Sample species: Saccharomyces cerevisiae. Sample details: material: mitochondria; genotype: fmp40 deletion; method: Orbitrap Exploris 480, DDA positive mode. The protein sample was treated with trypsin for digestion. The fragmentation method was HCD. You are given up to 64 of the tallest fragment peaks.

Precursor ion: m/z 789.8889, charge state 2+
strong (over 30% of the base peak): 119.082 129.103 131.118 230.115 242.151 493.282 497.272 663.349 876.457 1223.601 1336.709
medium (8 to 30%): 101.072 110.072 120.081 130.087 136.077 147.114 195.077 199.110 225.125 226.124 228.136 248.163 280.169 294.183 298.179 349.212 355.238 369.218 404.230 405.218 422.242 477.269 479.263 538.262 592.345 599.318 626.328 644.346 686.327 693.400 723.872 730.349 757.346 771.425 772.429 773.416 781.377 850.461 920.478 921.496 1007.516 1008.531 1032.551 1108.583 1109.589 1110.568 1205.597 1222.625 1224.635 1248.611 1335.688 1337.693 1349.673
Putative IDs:
  TQTDTGVPQLEFDK: fairly high
Mods: none | Molecular formula: C68H107N17O26 | Theoretical neutral mass: 1577.7573 Da | Mass error: +3.8 ppm | Share of listed intensity explained: 23% | Protein: Mitochondrial holo-[acyl-carrier-protein] synthase (PPT2, Q12036) | Position in protein: 114-127 | Protein's organism: Saccharomyces cerevisiae | Observed mass: 1577.763 Da | Residues the ladder does not order: T1-Q2, D4-T5, G6-V7, P8-L10, E11-D13
Fragment assignments:
101.072 immonium Q
120.081 immonium F
129.103 y_1-H2O
130.087 y_1-NH3
147.114 y_1
230.115 b_2
479.263 y_8-H2O 2+
538.262 y_4
730.349 y_13-H2O 2+
781.377 prec-NH3 2+
876.457 y_7
1032.551 y_9
1248.611 y_11
1349.673 y_12
Probable second peptide in the scan: IQLNTSASVWQTTK, 2+, precursor 788.92. Ions: b_2 242.151, y_2 248.163, y_3 349.212, b_3 355.238, y_4 477.269, y_5 663.349, y_11 1222.625